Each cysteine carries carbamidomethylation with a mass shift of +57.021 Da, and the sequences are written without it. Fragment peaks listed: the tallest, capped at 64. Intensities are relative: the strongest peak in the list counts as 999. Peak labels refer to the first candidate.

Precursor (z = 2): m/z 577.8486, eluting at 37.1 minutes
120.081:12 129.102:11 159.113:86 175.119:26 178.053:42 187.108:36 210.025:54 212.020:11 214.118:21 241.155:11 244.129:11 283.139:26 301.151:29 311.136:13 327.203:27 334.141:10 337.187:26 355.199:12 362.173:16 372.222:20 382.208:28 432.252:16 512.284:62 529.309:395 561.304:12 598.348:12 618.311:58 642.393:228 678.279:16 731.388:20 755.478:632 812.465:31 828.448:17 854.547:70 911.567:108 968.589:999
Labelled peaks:
175.119,y1 +R
432.252,y4 +ASV
529.309,y5 +P
642.393,y6 +L
755.478,y7 +L
854.547,y8 +V
911.567,y9 +G
968.589,y10 +G
187.108,b2 +SV
244.129,b3 +G
301.151,b4 +G
512.284,y5-NH3
283.139,b4-H2O
382.208,b5-H2O
159.113,a2
214.118,int VGG
327.203,int GGVL
355.199,int PASV
What it could be: {"SVGGVLLPASVR": "firm"}
Theoretical neutral mass: 1153.6819 Da
Matched intensity: 88%
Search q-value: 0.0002
Source protein: 20 kDa chaperonin, chloroplastic (CHLRE_08g358562v5, A0A2K3DG79)
Organism: Chlamydomonas reinhardtii

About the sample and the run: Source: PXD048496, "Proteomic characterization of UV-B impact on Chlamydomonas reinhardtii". Species sampled: Chlamydomonas reinhardtii. The sample: material: cells, membrane-enriched pellet; treatment: UV-B; time: 16 h; medium: High Salt Medium. The proteins underwent trypsin digestion. Spectra from Q Exactive HF.